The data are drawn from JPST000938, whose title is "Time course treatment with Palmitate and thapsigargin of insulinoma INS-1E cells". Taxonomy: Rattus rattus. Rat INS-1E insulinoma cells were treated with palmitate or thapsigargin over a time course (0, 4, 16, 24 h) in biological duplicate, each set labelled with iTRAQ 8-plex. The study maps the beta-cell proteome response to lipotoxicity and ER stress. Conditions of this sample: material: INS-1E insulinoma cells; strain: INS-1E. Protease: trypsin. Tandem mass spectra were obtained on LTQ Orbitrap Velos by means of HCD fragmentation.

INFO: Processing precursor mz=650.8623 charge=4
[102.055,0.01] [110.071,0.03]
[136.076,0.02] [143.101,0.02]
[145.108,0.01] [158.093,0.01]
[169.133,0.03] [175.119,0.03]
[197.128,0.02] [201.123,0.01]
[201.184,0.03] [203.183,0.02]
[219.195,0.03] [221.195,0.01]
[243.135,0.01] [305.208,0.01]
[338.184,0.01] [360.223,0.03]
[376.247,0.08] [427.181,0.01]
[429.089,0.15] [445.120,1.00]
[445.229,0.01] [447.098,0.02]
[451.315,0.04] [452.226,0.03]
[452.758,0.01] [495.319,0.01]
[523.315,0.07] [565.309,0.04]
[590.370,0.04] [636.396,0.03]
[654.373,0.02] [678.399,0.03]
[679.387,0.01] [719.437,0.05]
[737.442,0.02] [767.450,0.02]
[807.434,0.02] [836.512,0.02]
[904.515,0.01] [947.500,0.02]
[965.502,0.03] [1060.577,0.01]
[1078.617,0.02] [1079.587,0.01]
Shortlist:
1) (itraq8)-AFITVLEM(ox)TPVLGTEIINYR (confident, 99%)
Molecular formula: C112[13C]7H194N27[15N]O34S
Theoretical neutral mass: 2599.4238 Da
Error: -1.4 ppm
Cleavages seen: 13 of 19
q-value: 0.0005
Protein: Gephyrin (Gphn, Q03555)
Position in protein: 361-380
Observed mass: 2599.420 Da
Order not shown by the fragments: L6-E7, M8-L12, G13-T14
Marked peaks:
b1: 376.25
b2: 523.32
b4-H2O: 719.44
y4: 565.31
y1: 175.12
y3: 452.23
y8: 965.50
b3: 636.40
y5: 678.40
b4: 737.44
imm(Y): 136.08
b5: 836.51
y6: 807.43
b7: 1078.62
y8-H2O: 947.50
a2: 495.32
y9-H2O: 1060.58
y12-H2O++: 679.39
whole tag: 305.21
y2: 338.18
imm(E): 102.06
y1-NH3: 158.09